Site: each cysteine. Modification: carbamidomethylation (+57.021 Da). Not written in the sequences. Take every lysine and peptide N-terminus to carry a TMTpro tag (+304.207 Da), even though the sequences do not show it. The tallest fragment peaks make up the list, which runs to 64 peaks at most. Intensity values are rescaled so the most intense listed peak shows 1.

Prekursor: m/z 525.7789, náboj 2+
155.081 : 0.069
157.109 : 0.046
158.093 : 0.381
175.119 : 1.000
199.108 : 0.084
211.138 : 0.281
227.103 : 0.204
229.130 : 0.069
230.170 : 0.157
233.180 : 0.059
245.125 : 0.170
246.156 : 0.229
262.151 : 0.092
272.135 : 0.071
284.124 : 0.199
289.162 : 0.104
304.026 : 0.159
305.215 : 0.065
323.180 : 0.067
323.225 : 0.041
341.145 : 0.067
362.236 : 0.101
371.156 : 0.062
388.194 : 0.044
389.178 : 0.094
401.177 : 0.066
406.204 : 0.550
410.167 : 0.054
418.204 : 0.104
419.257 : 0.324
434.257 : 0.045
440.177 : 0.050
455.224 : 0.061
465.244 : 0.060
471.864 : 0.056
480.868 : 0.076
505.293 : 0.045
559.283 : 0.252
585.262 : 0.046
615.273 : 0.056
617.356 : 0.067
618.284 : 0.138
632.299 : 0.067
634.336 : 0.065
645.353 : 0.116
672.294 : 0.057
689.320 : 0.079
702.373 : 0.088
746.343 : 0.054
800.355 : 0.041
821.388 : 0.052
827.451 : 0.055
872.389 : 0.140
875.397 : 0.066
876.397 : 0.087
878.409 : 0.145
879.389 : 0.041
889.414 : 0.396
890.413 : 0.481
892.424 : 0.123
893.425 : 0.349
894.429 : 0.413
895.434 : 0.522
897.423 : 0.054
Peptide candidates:
1) GGPEGSSR (0.99)
Calculated monoisotopic mass: 1049.5426 Da | Error: +0.6 ppm | Share of listed intensity explained: 39% | From protein: TAP binding protein (Tapbp, A0ABK0LGP5) | Protein's organism: Rattus norvegicus
Matched peaks: 157.109: y1-18 | 158.093: y1-17 | 175.119: y1 | 245.125: y2-17 | 262.151: y2 | 284.124: internal-GPE | 305.215: tag ion | 341.145: internal-GPEG | 362.236: b1 | 371.156: internal-PEGS | 388.194: y4-18 | 389.178: y4-17 | 406.204: y4 | 419.257: b2 | 615.273: y6-17 | 617.356: a4 | 632.299: y6 | 645.353: b4 | 672.294: y7-17 | 689.320: y7 | 702.373: b5

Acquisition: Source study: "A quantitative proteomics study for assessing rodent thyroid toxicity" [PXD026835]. Sample from Rattus norvegicus. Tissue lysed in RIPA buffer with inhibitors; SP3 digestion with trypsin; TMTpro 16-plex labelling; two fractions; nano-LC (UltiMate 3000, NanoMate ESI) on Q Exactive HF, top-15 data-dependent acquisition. Sample conditions: strain: Wistar (RjHan:WI), male; material: liver; fraction: 2. Protease: trypsin. MS2 spectra: HCD, acquired on Q Exactive HF.